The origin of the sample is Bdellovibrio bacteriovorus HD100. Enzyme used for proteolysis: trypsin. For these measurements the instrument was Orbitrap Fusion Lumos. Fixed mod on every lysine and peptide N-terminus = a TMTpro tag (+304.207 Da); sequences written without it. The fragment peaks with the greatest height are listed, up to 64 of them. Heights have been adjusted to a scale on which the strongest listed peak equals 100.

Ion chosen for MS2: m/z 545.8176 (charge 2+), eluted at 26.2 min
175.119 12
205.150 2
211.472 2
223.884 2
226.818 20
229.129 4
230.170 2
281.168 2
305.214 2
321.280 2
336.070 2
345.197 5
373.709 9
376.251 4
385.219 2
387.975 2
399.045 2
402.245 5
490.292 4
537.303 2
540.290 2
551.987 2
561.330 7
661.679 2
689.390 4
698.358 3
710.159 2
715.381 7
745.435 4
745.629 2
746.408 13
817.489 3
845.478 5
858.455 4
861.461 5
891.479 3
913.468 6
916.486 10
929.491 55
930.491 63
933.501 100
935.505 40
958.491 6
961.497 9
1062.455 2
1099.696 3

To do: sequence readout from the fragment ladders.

The precursor ion (m/z 545.8176, charge 2+) has a neutral mass of 1089.621 Da.

With water plus a proton (19.018) as the starting point, the y ladder from the C-terminus reads:
y1 175.119: +156.101 = R
y? 402.245: +227.126 = tentatively A + R, or L/I + N, or Q + V, order unknown
y? 715.381: +313.136 = a gap, not read here
Remainder from the last y ion to MH+: 375.25 = A with the terminal +304.21

For the b series, read from the N-terminus and start from a proton (1.007):
b1 376.251: +375.244 = A with the terminal +304.21
b2 490.292: +114.041 = N
b3 561.330: +71.038 = A
b4 689.390: +128.060 = Q
b5 746.408: +57.018 = G
b6 845.478: +99.070 = V
The gap from the last b ion to the whole peptide (MH+, less water) is 227.14, which corresponds to tentatively A + R, or L/I + N, or Q + V, order unknown

From b 845.478, y 175.119 and the neutral mass: 71.04 = A

For the matched peptide, ANAQGVAR, the calculated mass is 1089.622 Da.

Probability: 99%
What each peak is: y1 = 175.119; y2-NH3 = 229.129; intact tag = 305.214; b1 = 376.251; y4-NH3 = 385.219; y4 = 402.245; b2 = 490.292; p-NH3²⁺ = 537.303; b3 = 561.330; b4 = 689.390; y7-NH3 = 698.358; y7 = 715.381; b5 = 746.408; a6 = 817.489; b6 = 845.478